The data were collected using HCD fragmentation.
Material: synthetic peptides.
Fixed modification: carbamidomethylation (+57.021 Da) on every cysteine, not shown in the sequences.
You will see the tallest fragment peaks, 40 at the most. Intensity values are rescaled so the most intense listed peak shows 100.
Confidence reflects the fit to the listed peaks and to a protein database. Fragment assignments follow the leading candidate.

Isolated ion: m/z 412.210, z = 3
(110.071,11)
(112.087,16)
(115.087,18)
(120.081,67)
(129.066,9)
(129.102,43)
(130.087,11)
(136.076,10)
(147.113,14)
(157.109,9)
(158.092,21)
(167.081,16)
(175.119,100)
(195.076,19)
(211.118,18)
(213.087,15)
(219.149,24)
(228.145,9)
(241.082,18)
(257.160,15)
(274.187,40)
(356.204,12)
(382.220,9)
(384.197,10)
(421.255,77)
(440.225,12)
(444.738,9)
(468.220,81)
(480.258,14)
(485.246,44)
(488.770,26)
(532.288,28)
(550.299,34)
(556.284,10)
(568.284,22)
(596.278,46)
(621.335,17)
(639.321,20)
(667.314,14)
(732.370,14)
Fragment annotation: imm. R-NH3 = 112.087 | imm. F = 120.081 | y1-H2O = 157.109 | y1-NH3 = 158.092 | y1 = 175.119 | internal AR = 228.145 | b2-H2O = 241.082 | y2-NH3 = 257.160 | y2 = 274.187 | internal ARQ = 356.204 | y3 = 421.255 | y7-NH3++ = 444.738 | b4-H2O = 468.220 | y8-NH3++ = 480.258 | internal EARQ = 485.246 | y8++ = 488.770 | y4-H2O = 532.288 | y4 = 550.299 | b5-H2O = 596.278 | y5 = 621.335 | b6-H2O = 667.314 | y6-NH3 = 732.370
Interpretation: EEARQAEFVR, confident, 99%
Modified residues: none; Chemical formula: C52H83N17O18; Calculated mass: 1233.6102 Da; Backbone bonds with an ion: 6 of 9; Neutral mass: 1233.608 Da